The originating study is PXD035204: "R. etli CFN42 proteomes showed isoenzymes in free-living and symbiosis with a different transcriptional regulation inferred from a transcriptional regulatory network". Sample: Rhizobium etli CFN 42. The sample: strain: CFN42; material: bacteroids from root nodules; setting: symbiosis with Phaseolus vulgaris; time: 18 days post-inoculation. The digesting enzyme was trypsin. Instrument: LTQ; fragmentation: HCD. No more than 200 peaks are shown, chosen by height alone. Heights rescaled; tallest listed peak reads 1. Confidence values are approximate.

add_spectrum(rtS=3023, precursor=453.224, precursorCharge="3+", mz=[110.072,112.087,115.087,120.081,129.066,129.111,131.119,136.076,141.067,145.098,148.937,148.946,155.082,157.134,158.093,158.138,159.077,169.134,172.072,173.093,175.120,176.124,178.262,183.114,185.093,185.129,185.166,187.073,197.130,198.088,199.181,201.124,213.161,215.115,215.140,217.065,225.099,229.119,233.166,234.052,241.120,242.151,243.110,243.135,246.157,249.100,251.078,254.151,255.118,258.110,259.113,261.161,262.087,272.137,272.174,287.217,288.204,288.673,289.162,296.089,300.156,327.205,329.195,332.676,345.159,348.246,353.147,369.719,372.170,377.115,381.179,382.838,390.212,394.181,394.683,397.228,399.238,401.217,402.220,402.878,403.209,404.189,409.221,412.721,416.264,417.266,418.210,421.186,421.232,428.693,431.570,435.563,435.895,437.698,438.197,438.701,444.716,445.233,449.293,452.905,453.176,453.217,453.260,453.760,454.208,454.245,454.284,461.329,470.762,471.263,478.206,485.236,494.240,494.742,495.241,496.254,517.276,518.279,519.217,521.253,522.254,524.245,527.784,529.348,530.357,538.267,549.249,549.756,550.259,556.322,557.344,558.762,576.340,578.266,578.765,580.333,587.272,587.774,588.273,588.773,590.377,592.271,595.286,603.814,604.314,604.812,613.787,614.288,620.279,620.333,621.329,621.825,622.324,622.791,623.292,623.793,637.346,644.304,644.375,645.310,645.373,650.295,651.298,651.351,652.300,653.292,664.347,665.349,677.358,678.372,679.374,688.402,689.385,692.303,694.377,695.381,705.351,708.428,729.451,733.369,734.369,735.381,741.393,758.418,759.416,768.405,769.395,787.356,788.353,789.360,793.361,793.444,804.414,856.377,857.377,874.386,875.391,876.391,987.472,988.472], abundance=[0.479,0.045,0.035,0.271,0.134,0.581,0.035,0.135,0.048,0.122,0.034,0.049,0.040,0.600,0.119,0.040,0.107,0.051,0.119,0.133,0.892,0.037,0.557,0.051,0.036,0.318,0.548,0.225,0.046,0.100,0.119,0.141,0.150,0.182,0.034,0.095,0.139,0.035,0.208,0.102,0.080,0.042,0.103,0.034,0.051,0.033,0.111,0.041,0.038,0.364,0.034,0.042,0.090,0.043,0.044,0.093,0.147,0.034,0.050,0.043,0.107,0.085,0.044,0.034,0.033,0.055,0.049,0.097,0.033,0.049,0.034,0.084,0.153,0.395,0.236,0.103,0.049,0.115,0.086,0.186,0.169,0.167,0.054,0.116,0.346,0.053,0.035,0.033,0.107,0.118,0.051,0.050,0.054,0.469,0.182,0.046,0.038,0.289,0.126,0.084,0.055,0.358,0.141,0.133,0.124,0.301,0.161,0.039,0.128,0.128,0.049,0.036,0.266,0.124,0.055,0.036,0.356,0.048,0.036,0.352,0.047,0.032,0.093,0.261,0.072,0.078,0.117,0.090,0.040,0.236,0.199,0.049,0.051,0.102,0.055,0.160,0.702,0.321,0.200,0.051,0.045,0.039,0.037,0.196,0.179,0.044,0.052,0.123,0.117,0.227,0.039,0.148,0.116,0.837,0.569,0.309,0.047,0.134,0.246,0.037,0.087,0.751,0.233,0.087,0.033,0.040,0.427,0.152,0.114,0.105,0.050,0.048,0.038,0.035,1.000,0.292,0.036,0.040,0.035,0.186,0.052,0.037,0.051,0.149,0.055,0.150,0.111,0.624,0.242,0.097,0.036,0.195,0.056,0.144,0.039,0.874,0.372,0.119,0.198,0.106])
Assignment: IAGELSHEMTNR
Reliability: confident
Modifications: none; Elemental formula: C55H92N18O20S; Share of listed intensity explained: 42%; Backbone bonds with an ion: 11 of 11; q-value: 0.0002; Protein: Hypothetical conserved protein (RHE_PF00199, Q2JZ96); Order not fixed by the main ion series: none
Annotated peaks:
H immonium 110.07
R-NH3 immonium 112.09
a2 157.13
y1-NH3 158.09
a2 isotope 158.14
y1 175.12
y1 isotope 176.12
b2 185.13
b3 242.15
int(AGE) 258.11
int(AGE) isotope 259.11
y2-NH3 272.14
y2 289.16
int(GEL) 300.16
y3 390.21
y6²⁺ 394.18
y6²⁺ isotope 394.68
y7-H2O²⁺ 428.69
y7²⁺ 437.70
y7²⁺ isotope 438.20
y7²⁺ 2nd isotope 438.70
y8-H2O²⁺ 485.24
y8²⁺ 494.24
y8²⁺ isotope 494.74
y8²⁺ 2nd isotope 495.24
y4 521.25
y4 isotope 522.25
y9²⁺ 558.76
y10-H2O²⁺ 578.27
y10-H2O²⁺ isotope 578.77
y10²⁺ 587.27
y10²⁺ isotope 587.77
y10²⁺ 2nd isotope 588.27
y10²⁺ 3rd isotope 588.77
b11²⁺ 592.27
y11-H2O²⁺ 613.79
y11²⁺ 622.79
y11²⁺ isotope 623.29
y11²⁺ 2nd isotope 623.79
y5 650.30
y5 isotope 651.30
y5 2nd isotope 652.30
y6 787.36
y6 isotope 788.35
y6 2nd isotope 789.36
y7-H2O 856.38
y7-H2O isotope 857.38
y7 874.39
y7 isotope 875.39
y7 2nd isotope 876.39
y8 987.47
y8 isotope 988.47